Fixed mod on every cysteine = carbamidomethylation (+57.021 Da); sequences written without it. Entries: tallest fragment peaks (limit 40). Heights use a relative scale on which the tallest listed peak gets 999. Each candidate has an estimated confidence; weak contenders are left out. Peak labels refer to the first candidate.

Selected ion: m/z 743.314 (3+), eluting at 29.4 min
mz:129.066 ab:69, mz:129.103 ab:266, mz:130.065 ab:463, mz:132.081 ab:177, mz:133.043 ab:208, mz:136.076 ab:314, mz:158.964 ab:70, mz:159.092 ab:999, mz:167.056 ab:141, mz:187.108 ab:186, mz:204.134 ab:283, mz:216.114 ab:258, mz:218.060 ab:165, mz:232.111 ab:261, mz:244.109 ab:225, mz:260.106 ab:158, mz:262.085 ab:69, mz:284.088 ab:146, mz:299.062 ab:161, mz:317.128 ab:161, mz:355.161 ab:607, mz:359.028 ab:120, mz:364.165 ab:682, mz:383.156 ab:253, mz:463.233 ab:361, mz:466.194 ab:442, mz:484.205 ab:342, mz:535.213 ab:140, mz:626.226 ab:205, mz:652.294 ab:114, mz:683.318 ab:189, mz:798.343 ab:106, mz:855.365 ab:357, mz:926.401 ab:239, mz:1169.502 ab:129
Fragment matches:
- 204.13: y2 +GK
- 364.17: y3 +C
- 463.23: y4 +V
- 683.32: y6 +GY
- 798.34: y7 +D
- 855.37: y8 +G
- 926.40: y9 +A
- 1169.50: y11 +GW
- 284.09: b3 +(pyro)-QGD
- 383.16: b4 +V
- 484.21: b5 +T
- 129.10: y1-H2O
- 187.11: y2-NH3
- 466.19: b5-H2O
- 626.23: b6-H2O
- 355.16: a4
- 129.07: internal-AG
- 216.11: internal-GW-CO
- 218.06: internal-CG
- 232.11: internal-CV-CO
- 244.11: internal-GW
- 260.11: internal-CV
- 262.09: internal-TC
- 317.13: internal-VCG
- 133.04: imm C(cam)
- 136.08: imm Y
- 159.09: imm W
Peptide: (pyro)-QGDVTCVCGVGWAGDGYVCGK - 99%
PTMs: cyclisation to pyroglutamate on the N-terminus
Theoretical neutral mass: 2226.9133 Da
Cleavages seen: 11 of 20
Source protein: Thrombospondin-4 (Thbs4, Q9Z1T2)

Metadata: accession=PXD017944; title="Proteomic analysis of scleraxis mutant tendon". Sample: Mus musculus. Sample details: material: plantaris tendon; genotype: wild type; treatment: mechanical overload; time: 14 days overload; extract: 4 M guanidine-HCl soluble fraction. Digestion was done with trypsin. Instrument used: Q Exactive.